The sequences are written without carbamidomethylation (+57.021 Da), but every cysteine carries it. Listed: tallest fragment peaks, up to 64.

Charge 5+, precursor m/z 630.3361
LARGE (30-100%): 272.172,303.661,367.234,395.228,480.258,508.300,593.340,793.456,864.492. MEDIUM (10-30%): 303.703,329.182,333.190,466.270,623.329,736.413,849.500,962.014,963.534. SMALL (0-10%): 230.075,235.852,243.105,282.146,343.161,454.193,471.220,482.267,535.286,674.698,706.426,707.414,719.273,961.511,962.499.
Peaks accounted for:
  272.172 y2 +PR
  508.300 y4 +HV
  623.329 y5 +D
  736.413 y6 +L
  849.500 y7 +L
  963.534 y8 +N
  482.267 y8^2
  961.511 y16^2
  329.182 b3 +SIQ
  343.161 int LND
  471.220 int QLND
  962.014 y16^2 isotope
Call: SIQLNDLTNQVSMIRDDLKNLLDHVPR, fairly high
Formula: C134H227N41O44S
Monoisotopic mass: 3146.6506 Da
Explained intensity: 27%
Bond coverage: 8 of 26
Protein match: GIY-YIG domain-containing protein (SMU_621c, Q8DV84)
Taxon: Streptococcus mutans
Measured neutral mass: 3146.644 Da

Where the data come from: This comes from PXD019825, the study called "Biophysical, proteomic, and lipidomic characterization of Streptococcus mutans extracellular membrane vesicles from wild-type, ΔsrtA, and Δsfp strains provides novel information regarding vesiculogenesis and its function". Sample source (organism): Streptococcus mutans serotype C. Sample conditions: material: cytoplasmic membrane; medium: Terleckyj defined medium; genotype: wild type. Proteins were subjected to digestion with trypsin. The measurements were made on Q Exactive HF.